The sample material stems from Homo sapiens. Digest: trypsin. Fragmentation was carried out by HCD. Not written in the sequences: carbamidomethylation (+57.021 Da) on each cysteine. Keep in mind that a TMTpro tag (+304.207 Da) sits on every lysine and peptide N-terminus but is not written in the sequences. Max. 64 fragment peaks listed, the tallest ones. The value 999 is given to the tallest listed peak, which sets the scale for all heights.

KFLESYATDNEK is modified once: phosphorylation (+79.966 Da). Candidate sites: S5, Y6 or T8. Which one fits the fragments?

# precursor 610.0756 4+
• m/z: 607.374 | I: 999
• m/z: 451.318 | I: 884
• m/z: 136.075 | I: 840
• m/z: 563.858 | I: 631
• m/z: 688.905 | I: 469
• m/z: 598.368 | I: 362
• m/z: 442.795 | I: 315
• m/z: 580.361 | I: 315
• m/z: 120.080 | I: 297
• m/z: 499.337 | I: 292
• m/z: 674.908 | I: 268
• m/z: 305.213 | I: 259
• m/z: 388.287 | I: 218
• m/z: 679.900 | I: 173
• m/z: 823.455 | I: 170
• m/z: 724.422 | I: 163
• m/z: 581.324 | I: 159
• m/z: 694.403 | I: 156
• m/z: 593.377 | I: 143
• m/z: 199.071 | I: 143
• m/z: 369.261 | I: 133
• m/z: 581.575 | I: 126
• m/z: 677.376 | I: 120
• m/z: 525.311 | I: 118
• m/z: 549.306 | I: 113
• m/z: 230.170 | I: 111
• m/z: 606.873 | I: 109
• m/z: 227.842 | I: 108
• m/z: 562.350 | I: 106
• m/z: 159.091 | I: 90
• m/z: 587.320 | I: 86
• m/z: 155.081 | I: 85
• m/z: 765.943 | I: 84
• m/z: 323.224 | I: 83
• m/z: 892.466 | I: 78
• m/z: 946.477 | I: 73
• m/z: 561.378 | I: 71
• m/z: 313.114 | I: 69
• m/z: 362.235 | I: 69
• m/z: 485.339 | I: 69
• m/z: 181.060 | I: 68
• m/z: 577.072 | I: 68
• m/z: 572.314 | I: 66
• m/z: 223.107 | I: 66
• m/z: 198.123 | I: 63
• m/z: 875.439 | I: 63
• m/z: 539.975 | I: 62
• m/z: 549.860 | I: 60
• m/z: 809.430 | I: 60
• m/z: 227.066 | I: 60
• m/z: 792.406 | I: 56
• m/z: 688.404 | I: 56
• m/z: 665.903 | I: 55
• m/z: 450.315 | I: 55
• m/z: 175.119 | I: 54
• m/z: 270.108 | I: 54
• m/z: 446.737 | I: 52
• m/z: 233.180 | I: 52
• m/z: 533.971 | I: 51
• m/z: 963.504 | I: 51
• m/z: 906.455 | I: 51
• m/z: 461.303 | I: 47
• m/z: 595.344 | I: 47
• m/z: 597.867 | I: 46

Site = T8; peptide = KFLESYAT[Phospho]DNEK. A fit to b6++ at 688.905 and b7++ at 724.422 is obtained with T8 and not with Y6. Fits T8, not S5: b5++ at 607.374, b6++ at 688.905 and b7++ at 724.422.

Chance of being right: 0.95
Peaks accounted for: Imm-F = 120.080, Imm-Y = 136.075, cleaved tag = 305.213, b1++ = 369.261, b2++ = 442.795, y5-H3PO4++ = 446.737, y1 = 451.318, b3++ = 499.337, y2-H2O = 562.350, b4++ = 563.858, y2 = 580.361, b5-H2O++ = 598.368, b5++ = 607.374, y3-NH3 = 677.376, b6-H2O++ = 679.900, b6++ = 688.905, y3 = 694.403, b7++ = 724.422, b8-H3PO4++ = 765.943, y4-NH3 = 792.406, y4 = 809.430, b9-H3PO4++ = 823.455, y5-H3PO4 = 892.466, y6-H3PO4 = 963.504